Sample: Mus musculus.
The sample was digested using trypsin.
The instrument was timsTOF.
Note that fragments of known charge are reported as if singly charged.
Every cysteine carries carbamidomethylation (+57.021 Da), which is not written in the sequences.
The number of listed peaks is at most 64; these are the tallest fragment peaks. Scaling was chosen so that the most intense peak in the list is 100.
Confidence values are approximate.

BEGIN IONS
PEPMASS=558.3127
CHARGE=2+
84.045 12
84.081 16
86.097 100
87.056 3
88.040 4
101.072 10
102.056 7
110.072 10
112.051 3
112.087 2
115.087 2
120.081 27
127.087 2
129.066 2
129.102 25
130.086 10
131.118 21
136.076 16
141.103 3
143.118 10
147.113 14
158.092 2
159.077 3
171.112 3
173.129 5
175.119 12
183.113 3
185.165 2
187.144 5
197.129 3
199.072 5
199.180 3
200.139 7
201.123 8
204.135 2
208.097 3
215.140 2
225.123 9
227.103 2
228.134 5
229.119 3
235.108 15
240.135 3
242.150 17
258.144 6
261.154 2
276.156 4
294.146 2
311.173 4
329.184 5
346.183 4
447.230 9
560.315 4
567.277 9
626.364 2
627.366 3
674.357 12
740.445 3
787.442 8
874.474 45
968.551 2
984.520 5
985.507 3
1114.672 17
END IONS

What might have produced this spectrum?
LQSLNLTGNR (confidence 0.99)

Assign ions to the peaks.
imm(Q-NH3) = 84.05; imm(L/I) = 86.10; imm(N) = 87.06; imm(Q) = 101.07; imm(R-NH3) = 112.09; y1-NH3 = 158.09; int. TG = 159.08; int. SL-CO = 173.13; y1 = 175.12; int. SL-H2O = 183.11; int. LT-CO = 187.14; int. LT-H2O = 197.13; int. LN-CO = 200.14; int. SL = 201.12; int. LT = 215.14; b2-NH3 = 225.12; int. LN = 228.13; b2 = 242.15; b3-H2O = 311.17; b3 = 329.18; y3 = 346.18; y4 = 447.23; y5 = 560.32; y6 = 674.36; y7 = 787.44; y8 = 874.47; y9-H2O = 984.52; y9-NH3 = 985.51

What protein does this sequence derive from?
Leucine-rich repeat-containing protein 47 (Lrrc47, Q505F5), residues 157 to 166.

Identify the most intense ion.
That peak, m/z 86.097, is imm(L/I): the immonium ion of leucine or isoleucine.